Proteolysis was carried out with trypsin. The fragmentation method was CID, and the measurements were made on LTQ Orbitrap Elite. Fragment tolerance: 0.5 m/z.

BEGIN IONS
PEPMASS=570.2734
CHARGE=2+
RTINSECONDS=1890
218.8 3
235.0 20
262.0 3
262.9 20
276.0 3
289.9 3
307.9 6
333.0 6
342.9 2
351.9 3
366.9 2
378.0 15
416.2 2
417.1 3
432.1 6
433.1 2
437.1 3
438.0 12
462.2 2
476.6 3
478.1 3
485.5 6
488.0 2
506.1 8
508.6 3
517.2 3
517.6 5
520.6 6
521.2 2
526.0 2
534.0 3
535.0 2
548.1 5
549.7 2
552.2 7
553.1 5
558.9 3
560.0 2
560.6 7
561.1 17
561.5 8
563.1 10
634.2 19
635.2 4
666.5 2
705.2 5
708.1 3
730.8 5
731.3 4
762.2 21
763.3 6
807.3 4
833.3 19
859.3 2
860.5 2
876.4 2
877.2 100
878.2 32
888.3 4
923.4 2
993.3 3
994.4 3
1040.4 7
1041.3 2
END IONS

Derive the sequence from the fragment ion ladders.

The neutral mass of the precursor (m/z 570.2734, 2+) is 1138.532 Da.

y series, read from the C-terminus, beginning at water plus a proton (19.018):
y2 262.0: +243.0 = a gap that fits D + K/Q, or E + N, or G + W, or R + S (order open)
y3 333.0: +71.0 = A
y4 432.1: +99.1 = V
y5 563.1: +131.0 = M
y6 634.2: +71.1 = A
y7 705.2: +71.0 = A
y8 762.2: +57.0 = G
y9 877.2: +115.0 = D
y10 1040.4: +163.2 = Y
The whole peptide (MH+) lies 99.1 above the last y ion, matching V

In the b series, reading runs from the N-terminus and begins at a proton (1.007):
b2 262.9: +261.9 = a gap that fits D + F, or D + M(+15.99), or M + M, or V + Y (order open)
b3 378.0: +115.1 = D
b(n) 506.1: +128.1 = a gap that fits K/Q, or A + G (order open)
b(n) 708.1: +202.0 = a gap that fits A + M, or D + S, or T + T (order open)
b(n) 807.3: +99.2 = V
b(n) 993.3: +186.0 = a gap that fits W, or A + D, or E + G, or S + V (order open)
Mass difference, last b ion to MH+ minus H2O: 128.2 = K/Q

Joining the ladders at b 993.3 and y 262.0: 114.8 = D

The match is the peptide VYDGAAMVADK. Its calculated mass is 1138.533 Da. The masses do not tell K from Q, so that choice is not read from the ladders.

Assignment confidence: confident
What each peak is: y(2)+ at 262.0; y(3)+ at 333.0; y(4)+ at 432.1; y(5)+ at 563.1; y(6)+ at 634.2; y(7)+ at 705.2; y(8)+ at 762.2; y(9)+ at 877.2; y(10)+ at 1040.4; b(2)+ at 262.9; b(3)+ at 378.0; b(5)+ at 506.1; b(7)+ at 708.1; b(8)+ at 807.3; b(10)+ at 993.3; y(9)-H2O+ at 859.3; b(4)-H2O+ at 417.1; b(5)-H2O+ at 488.0; a(2)+ at 235.0; a(5)+ at 478.1; p-H2O++ at 561.1; y(4)+ iso1 at 433.1; y(6)+ iso1 at 635.2; y(8)+ iso1 at 763.3; y(10)+ iso1 at 1041.3